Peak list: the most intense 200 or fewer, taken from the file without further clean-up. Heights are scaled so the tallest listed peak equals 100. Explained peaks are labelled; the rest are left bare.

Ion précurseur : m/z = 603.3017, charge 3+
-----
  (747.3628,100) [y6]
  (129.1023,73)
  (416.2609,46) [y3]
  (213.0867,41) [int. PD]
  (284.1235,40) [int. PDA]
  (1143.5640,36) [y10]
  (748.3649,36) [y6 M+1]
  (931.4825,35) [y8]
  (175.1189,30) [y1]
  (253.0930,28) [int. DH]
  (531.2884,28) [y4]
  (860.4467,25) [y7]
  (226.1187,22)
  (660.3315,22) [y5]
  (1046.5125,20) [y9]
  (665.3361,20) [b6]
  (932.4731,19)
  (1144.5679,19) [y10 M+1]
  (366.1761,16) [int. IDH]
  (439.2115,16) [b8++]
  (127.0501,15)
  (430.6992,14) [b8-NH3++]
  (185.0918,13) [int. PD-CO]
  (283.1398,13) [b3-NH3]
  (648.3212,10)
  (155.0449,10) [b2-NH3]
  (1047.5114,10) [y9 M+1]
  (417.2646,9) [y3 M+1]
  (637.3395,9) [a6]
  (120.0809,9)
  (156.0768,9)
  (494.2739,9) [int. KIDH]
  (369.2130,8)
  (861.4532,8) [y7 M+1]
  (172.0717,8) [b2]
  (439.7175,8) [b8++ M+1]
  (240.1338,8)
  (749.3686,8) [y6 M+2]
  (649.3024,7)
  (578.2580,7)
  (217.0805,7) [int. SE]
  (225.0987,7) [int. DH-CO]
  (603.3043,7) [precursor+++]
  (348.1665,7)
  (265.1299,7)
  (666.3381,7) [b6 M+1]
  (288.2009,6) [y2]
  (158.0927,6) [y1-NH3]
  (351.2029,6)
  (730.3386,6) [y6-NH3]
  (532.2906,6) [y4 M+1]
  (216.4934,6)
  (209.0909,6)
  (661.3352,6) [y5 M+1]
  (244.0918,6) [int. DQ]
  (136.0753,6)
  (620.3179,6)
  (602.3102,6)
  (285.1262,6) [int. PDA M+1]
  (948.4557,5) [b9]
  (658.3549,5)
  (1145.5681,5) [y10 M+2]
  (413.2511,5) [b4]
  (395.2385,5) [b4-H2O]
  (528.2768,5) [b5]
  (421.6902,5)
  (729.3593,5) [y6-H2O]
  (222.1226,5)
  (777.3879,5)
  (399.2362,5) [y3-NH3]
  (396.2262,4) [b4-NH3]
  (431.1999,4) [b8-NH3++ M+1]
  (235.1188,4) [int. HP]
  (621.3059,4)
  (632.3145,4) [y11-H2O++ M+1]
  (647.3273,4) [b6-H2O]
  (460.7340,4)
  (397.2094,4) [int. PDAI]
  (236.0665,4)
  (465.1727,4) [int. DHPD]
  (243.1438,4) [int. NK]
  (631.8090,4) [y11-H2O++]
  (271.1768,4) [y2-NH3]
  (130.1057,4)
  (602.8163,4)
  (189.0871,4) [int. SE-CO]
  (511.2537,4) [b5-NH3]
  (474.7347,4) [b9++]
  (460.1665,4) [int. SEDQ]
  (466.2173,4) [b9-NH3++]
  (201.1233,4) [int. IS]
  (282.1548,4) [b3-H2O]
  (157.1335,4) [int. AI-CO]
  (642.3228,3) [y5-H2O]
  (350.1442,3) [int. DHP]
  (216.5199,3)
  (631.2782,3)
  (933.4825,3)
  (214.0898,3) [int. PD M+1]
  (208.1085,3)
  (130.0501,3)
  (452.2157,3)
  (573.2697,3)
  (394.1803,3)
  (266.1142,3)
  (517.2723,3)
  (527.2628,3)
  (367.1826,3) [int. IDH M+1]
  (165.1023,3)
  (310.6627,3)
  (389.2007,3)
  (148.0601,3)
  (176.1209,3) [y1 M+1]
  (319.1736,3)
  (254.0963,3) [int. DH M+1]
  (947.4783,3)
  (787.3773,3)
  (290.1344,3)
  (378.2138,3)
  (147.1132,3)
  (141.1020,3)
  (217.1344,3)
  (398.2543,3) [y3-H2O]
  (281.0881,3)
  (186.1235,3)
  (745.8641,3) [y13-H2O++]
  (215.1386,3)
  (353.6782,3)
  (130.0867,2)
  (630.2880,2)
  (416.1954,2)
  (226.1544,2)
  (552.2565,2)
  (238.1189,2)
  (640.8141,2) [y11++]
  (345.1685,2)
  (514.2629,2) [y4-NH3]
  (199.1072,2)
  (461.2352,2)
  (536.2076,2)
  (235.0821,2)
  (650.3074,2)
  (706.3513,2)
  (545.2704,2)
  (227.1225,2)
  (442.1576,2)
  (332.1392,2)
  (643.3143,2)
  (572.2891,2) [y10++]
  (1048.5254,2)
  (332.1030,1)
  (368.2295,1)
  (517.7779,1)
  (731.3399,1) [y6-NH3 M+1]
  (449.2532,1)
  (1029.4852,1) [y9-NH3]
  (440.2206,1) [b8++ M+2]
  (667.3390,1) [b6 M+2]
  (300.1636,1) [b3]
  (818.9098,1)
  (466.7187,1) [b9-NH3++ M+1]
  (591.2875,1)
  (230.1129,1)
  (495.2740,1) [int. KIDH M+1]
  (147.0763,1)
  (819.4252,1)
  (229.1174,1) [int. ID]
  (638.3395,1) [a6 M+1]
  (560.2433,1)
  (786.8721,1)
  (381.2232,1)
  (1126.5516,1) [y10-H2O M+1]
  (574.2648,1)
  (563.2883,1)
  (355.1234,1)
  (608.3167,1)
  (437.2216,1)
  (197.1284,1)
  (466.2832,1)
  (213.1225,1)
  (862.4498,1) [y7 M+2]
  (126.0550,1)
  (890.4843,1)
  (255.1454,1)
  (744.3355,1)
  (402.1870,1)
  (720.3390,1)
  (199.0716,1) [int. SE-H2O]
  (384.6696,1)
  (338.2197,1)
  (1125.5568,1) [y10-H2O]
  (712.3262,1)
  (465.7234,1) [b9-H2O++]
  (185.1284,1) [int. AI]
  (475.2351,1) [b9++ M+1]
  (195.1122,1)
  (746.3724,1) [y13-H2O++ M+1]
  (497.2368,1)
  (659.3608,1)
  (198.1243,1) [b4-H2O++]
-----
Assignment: GNKIDHPDAISEDQLR
Reliability: 99%
Other possibilities: none found
PTMs: none | Error: -1.5 ppm | Matched intensity: 68% | Backbone bonds with an ion: 14 of 15 | Measured neutral mass: 1806.883 Da | Termini: one end was not made by the enzyme

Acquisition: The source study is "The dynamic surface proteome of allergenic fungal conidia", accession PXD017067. Recorded for this sample: organism: Alternaria alternata; material: resting conidia. Proteolysis was carried out with trypsin. Mass spectrometer used: Q Exactive.